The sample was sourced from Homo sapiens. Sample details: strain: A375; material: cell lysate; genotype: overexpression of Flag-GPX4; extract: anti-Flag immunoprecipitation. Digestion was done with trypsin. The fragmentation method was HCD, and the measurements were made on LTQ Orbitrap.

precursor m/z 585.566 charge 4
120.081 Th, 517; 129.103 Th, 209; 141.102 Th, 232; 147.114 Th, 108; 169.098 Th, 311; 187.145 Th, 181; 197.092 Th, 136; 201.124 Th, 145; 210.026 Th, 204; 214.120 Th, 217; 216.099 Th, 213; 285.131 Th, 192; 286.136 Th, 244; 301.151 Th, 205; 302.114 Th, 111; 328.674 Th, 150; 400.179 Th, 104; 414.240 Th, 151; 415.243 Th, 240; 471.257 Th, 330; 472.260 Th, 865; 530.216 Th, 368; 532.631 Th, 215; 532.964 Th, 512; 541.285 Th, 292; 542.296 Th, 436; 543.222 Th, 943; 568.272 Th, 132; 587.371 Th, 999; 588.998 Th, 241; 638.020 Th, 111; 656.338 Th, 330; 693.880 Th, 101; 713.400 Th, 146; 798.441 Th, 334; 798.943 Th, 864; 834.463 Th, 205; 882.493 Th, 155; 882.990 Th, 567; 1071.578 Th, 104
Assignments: 120.081 -> imm(F), 798.441 -> y14^2, 656.338 -> y6, 214.120 -> b2, 532.631 -> y14^3, 301.151 -> b3, 882.493 -> y16^2, 328.674 -> y6^2, 197.092 -> b2-17, 1071.578 -> y10
Rank 1: VNSGAFPAPIEK[Carbamidomethyl]SISKPEGTPR, speculative, 20%; alternatively VNSGAFPAPIE[Carbamidomethyl]KSISKPEGTPR, speculative, 15%
Localization is not certain.
Neutral mass: 2338.235 Da